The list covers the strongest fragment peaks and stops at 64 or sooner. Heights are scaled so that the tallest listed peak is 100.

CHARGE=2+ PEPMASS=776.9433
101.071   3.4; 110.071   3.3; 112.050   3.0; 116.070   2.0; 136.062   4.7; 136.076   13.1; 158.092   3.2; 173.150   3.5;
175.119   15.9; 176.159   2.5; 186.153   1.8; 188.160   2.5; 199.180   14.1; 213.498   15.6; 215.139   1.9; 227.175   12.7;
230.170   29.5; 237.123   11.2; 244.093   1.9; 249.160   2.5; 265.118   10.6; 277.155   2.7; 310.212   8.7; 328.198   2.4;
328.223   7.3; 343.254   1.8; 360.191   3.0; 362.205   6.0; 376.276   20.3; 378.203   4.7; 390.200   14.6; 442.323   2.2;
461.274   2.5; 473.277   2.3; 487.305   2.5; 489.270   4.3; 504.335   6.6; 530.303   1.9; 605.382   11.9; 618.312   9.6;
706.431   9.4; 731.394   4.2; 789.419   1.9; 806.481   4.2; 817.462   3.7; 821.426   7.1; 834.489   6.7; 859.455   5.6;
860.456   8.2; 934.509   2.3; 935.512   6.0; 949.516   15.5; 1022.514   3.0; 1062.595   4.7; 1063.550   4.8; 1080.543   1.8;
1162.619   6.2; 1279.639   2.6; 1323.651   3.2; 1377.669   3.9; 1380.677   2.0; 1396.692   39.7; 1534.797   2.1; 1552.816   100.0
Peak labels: y1 (376.276) | y2 (504.335) | y3 (605.382) | y4 (706.431) | y5 (834.489) | y6 (949.516) | y7 (1062.595) | b2 (227.175) | b3 (328.223) | y2-NH3 (487.305) | y5-NH3 (817.462) | b3-H2O (310.212) | b4-H2O (473.277) | a2 (199.180) | internal-ITY-H2O (360.191) | internal-ITY (378.203) | imm. Q (101.071) | imm. Y (136.076) | tag ion (230.170)
Matches:
- LITYLDQTTQK(+229.16), probability 0.99
Mods: a TMT 6/10/11-plex tag on K11 | Formula: C67[13C]4H118N15[15N]O22 | Explained intensity: 34% | Protein match: Cullin-4B (CUL4B, Q13620) | Taxon: Homo sapiens | Neutral mass: 1551.872 Da | Order not fixed by the main ion series: none

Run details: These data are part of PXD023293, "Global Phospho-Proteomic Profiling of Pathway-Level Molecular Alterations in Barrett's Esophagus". Sample organism: Homo sapiens. Sample details: material: esophageal biopsy; multiplexed: Barrett's esophagus, paired adjacent normal and non-Barrett's control biopsies. Protease: trypsin. Tandem mass spectra were obtained on Q Exactive HF-X. Fragments with a clear isotope pattern were recalculated as singly charged ions.